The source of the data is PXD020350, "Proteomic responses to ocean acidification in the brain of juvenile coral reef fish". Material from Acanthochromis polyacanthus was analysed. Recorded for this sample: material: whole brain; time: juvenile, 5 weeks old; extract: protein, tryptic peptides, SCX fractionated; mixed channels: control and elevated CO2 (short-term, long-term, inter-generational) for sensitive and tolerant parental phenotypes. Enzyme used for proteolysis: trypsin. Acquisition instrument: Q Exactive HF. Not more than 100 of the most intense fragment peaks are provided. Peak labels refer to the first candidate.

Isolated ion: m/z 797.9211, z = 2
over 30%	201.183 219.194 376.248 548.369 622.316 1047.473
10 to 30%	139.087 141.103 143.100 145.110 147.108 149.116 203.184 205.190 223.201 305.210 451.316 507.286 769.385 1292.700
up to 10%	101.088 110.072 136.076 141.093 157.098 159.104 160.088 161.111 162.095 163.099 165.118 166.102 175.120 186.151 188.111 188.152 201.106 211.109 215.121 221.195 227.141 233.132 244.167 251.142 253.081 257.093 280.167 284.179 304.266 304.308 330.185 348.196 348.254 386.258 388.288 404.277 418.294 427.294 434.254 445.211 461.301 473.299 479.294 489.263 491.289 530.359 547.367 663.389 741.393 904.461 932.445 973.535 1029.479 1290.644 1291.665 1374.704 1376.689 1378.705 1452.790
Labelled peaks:
m/z 451.32: y1+ +K(itraq8)
m/z 548.37: y2+ +P
m/z 663.39: y3+ +D
m/z 973.54: y5+ +FY
m/z 376.25: b1+ +(itraq8)-A
m/z 507.29: b2+ +M
m/z 622.32: b3+ +D
m/z 769.39: b4+ +F
m/z 932.45: b5+ +Y
m/z 1047.47: b6+ +D
m/z 530.36: y2-H2O+
m/z 348.25: a1+
m/z 479.29: a2+
m/z 741.39: a4+
m/z 136.08: imm(Y)
m/z 305.21: tag ion
Sequence: (itraq8)-AMDFYDPK(itraq8) - 99%
Chemical formula: C59[13C]14H111N15[15N]2O20S | Mass error: -2.9 ppm | Explained intensity: 40% | Bonds covered: 7 of 7 | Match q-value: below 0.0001 | Observed mass: 1593.828 Da